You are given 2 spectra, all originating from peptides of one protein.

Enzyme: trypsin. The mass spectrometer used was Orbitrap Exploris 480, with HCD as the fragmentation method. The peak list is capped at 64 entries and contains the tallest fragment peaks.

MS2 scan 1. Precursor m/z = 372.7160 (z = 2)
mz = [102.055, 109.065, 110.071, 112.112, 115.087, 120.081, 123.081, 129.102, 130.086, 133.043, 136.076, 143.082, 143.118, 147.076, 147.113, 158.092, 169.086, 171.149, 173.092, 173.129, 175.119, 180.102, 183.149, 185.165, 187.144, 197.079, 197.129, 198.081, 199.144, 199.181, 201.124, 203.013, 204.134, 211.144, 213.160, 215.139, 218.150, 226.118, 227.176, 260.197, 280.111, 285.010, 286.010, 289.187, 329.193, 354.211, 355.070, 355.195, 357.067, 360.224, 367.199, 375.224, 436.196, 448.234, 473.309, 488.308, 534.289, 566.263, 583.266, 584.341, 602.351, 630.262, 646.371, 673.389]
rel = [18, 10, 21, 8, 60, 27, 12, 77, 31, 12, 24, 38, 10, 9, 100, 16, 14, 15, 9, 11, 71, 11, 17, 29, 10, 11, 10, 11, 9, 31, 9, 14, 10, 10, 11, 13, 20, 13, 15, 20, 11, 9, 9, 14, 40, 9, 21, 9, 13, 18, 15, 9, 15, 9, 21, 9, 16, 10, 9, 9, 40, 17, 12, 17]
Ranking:
1. AAELAAAK	high
Peaks accounted for: y1 +K 147.113; y2 +A 218.150; y3 +A 289.187; y4 +A 360.224; y5 +L 473.309; y6 +E 602.351; y7 +A 673.389; b2 +AA 143.082; y1-18 129.102; y1-17 130.086; y2-17 201.124; y6-18 584.341; b4-18 367.199; a2 115.087; immonium E 102.055

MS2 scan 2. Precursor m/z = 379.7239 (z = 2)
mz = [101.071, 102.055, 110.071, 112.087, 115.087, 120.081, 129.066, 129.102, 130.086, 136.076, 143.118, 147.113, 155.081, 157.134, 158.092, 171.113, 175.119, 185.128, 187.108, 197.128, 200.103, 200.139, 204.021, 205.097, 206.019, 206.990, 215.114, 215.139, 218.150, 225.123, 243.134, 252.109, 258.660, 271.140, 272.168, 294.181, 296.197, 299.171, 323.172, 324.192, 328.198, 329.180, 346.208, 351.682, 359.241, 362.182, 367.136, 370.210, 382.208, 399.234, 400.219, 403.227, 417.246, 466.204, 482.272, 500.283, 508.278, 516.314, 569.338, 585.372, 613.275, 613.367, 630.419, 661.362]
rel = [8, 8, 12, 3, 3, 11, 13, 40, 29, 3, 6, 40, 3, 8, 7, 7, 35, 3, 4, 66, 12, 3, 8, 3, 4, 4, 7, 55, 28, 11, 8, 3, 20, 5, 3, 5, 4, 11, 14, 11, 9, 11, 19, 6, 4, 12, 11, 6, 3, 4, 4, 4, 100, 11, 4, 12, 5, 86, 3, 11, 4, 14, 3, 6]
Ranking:
1. EIVAQAK	high
Peaks accounted for: y1 +K 147.113; y2 +A 218.150; y3 +Q 346.208; y4 +A 417.246; y5 +V 516.314; y5^2+ 258.660; b2 +EI 243.134; y1-18 129.102; y1-17 130.086; y2-18 200.139; y3-18 328.198; y3-17 329.180; y4-18 399.234; y4-17 400.219; b2-18 225.123; b3-18 324.192; a1 102.055; a2 215.139; int VA-28 143.118; int VA 171.113; int AQ 200.103; int AQA 271.140; int VAQ 299.171; int VAQA 370.210; immonium Q 101.071
Further peaks fit a co-eluting peptide: GGHDVFK, 2+, precursor 380.19. Ions: b3 252.109; y2 294.181; b4 367.136; b5 466.204; y4 508.278; b6 613.275

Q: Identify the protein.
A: Succinate--CoA ligase [ADP-forming] subunit beta (sucC1, D6B449, Streptomyces albidoflavus).

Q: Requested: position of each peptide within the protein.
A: EIVAQAK (155-161), AAELAAAK (385-392).

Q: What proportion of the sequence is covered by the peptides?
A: They cover 15 of 392 residues (4%).